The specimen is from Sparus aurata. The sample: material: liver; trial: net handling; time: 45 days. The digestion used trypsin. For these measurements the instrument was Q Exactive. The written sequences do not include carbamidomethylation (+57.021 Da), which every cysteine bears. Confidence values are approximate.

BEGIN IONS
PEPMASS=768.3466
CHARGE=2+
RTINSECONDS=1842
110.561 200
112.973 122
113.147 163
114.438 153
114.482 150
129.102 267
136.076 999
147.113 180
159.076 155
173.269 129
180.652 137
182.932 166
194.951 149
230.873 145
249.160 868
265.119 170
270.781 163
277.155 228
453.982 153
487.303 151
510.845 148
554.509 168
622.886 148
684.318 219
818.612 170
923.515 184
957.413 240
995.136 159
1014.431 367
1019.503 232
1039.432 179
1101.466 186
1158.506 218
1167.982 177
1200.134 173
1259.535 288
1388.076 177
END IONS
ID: IYTGSGGTDYSESAK
Reliability: 99%
Formula: C65H98N16O27
Precursor mass error: -0.1 ppm
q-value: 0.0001
Observed mass: 1534.679 Da
Order taken from the database: I1-Y2, T3-G4, G7-D9, Y10-A14
Peaks accounted for:
mz,ion
147.113,y1
684.318,y6
957.413,y9
1014.431,y10
1101.466,y11
1259.535,y13
277.155,b2
129.102,y1-H2O
249.160,a2
159.076,int. TG
265.119,int. YT
136.076,Y immonium